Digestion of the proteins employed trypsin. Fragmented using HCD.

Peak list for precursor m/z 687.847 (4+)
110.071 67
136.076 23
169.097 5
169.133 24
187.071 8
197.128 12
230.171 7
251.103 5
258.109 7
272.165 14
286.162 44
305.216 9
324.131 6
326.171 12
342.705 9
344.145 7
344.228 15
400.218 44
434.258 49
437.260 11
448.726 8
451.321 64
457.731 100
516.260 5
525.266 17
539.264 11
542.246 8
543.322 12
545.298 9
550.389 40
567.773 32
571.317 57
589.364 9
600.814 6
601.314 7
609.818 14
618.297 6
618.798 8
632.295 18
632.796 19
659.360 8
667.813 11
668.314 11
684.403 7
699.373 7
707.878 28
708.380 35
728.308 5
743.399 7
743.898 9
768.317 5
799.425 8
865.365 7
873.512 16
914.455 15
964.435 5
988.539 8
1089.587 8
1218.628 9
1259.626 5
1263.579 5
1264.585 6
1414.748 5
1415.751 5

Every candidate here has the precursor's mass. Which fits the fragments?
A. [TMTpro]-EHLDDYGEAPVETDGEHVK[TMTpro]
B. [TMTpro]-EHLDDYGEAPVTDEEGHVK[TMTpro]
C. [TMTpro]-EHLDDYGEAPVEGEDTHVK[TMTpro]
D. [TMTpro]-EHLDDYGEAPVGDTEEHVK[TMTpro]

A
b and y ions matched: 28 for A, 25 for B, 25 for C and 23 for D.

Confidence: 99%
Fragment assignments: 110.071 immonium H, 136.076 immonium Y, 169.097 AP internal, 169.133 PV-CO internal, 187.071 GE internal, 197.128 PV internal, 258.109 GEA internal, 286.162 b2++, 305.216 tag ion, 324.131 GEH internal, 326.171 PVE internal, 342.705 b3++, 344.145 LDD internal, 344.228 y3++, 400.218 b4++, 434.258 b1, 437.260 y5++, 448.726 b5-H2O++, 451.321 y1, 457.731 b5++, 539.264 b6++, 542.246 PVETD internal, 543.322 a2, 545.298 y7++, 550.389 y2, 567.773 b7++, 571.317 b2, 600.814 y8-H2O++, 601.314 y8-H2O++ isotope, 609.818 y8++, 632.295 b8++, 632.796 b8++ isotope, 659.360 y9++, 667.813 b9++, 668.314 b9++ isotope, 684.403 b3, 699.373 y10-NH3++, 707.878 y10++, 708.380 y10++ isotope, 743.399 y11++, 743.898 y11++ isotope, 799.425 b4, 873.512 y5, 914.455 b5, 988.539 y6, 1089.587 y7, 1218.628 y8, 1263.579 b8, 1264.585 b8 isotope, 1414.748 y10, 1415.751 y10 isotope